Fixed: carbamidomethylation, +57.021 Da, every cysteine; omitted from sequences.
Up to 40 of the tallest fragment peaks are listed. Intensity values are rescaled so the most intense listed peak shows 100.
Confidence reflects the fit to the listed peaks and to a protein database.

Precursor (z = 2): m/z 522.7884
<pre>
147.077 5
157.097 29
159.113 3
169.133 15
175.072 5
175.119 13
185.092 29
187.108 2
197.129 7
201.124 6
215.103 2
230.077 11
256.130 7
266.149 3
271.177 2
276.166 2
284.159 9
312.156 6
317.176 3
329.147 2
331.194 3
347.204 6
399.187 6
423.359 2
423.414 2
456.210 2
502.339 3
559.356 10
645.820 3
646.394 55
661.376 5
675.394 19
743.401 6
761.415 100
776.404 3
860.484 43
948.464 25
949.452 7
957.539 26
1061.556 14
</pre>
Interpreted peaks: 175.119 = y1; 502.339 = y4; 559.356 = y5; 646.394 = y6; 761.415 = y7; 860.484 = y8; 957.539 = y9; 185.092 = b2; 284.159 = b3; 399.187 = b4; 271.177 = y2-17; 743.401 = y7-18; 266.149 = b3-18; 157.097 = a2; 169.133 = internal PV-28; 187.108 = internal VD-28; 197.129 = internal PV; 215.103 = internal VD; 312.156 = internal PVD; 456.210 = internal PVDSG
Putative IDs: {"SPVDSGTILR": "very strong"}
Mods: none
Mass error: +1.1 ppm
Bond coverage: 7 of 9
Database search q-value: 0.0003
Order not shown by the fragments: T7-L9

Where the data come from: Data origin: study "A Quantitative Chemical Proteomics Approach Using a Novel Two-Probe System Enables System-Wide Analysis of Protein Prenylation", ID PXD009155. Organisms in this study: Homo sapiens and Mus musculus. Protease used: trypsin. Data acquired on Q Exactive.